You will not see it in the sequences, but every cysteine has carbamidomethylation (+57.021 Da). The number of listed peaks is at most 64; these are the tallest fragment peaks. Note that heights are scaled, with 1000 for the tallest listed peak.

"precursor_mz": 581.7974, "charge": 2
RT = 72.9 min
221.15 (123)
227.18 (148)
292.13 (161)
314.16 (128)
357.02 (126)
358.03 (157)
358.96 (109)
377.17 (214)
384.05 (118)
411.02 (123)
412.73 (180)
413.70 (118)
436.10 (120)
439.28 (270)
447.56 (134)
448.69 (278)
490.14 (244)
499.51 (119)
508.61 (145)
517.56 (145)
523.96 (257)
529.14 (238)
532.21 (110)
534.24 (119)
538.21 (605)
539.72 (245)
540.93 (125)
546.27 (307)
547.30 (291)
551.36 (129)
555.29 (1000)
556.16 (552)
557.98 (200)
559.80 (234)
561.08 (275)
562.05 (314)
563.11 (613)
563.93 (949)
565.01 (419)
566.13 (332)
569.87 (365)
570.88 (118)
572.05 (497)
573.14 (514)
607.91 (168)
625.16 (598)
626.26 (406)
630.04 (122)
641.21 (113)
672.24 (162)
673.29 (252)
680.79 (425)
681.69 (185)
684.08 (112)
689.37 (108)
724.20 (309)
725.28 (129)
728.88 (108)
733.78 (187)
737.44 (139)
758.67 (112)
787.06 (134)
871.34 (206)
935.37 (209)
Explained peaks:
- 377.17: y3
- 523.96: y4
- 625.16: y5
- 724.20: y6
- 871.34: y7
- 436.10: y7^2+
- 292.13: b3
- 538.21: b5
- 411.02: a4
- 725.28: y6 13C
Rank 1: GYAFVTFTTR
Probability correct: 0.99
Mass error: -1.4 ppm
Intensity explained: 17%
Backbone bonds with an ion: 5 of 9
Precursor neutral mass: 1161.580 Da
Order taken from the database: G1-A3, T8-R10

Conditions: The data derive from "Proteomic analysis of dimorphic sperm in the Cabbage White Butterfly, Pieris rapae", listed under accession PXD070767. In terms of species, the sample is from Pieris rapae rapae. Experimental condition: health: wild-caught adult male. Digestion was done with trypsin. The instrument was Orbitrap Fusion Lumos, and the fragmentation method was CID. Expect fragment mass errors of up to 0.5 m/z.